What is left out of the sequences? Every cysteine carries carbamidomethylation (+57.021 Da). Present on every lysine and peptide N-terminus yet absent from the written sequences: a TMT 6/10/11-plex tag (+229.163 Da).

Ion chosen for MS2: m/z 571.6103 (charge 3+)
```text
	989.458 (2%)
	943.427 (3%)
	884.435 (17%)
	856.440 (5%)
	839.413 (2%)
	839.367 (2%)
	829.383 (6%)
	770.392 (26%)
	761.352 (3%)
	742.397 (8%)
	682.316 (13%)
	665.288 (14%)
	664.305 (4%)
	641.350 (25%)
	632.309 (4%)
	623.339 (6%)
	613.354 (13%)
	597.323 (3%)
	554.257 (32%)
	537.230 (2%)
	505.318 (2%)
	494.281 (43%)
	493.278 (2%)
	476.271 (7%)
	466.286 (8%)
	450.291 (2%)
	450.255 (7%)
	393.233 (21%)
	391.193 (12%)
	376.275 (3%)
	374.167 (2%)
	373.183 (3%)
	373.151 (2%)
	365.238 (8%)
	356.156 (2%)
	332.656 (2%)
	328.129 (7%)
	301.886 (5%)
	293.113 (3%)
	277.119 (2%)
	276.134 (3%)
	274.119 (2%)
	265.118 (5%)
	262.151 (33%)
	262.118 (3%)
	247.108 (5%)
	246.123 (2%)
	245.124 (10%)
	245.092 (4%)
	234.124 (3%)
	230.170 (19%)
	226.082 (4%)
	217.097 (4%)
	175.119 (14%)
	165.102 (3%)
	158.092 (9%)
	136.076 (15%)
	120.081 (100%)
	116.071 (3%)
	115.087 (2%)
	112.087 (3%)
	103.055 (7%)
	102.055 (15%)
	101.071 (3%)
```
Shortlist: {"YTFENFQYESR": "secure"}
Mods: only the fixed ones
Precursor error: +2.7 ppm
Explained intensity: 86%
From protein: Myozenin-2 (Myoz2, Q9JJW5)
Protein positions: 68-78
Species: Mus musculus
Annotation: 101.071 immonium Q; 102.055 immonium E; 112.087 immonium R-NH3; 120.081 immonium F; 136.076 immonium Y; 158.092 y1-NH3; 175.119 y1; 230.170 tag ion; 234.124 NF-CO internal; 245.124 y2-NH3; 262.118 NF internal; 262.151 y2; 265.118 YE-CO internal; 276.134 FQ internal; 277.119 FE internal; 293.113 YE internal; 332.656 y5-H2O++; 365.238 a1; 373.183 y3-H2O; 374.167 y3-NH3; 391.193 y3; 393.233 b1; 466.286 a2; 476.271 b2-H2O; 494.281 b2; 537.230 y4-NH3; 554.257 y4; 613.354 a3; 623.339 b3-H2O; 641.350 b3; 664.305 y5-H2O; 665.288 y5-NH3; 682.316 y5; 742.397 a4; 770.392 b4; 829.383 y6; 856.440 a5; 884.435 b5; 943.427 y7

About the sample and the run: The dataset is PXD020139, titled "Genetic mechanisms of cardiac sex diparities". The sample was sourced from Mus musculus. Conditions of this sample: material: heart; mixed conditions: sexes and strains or genotypes in one TMT set; fraction: 3. Digestion protease: trypsin. For these measurements the instrument was Q Exactive HF and fragmentation was done by HCD.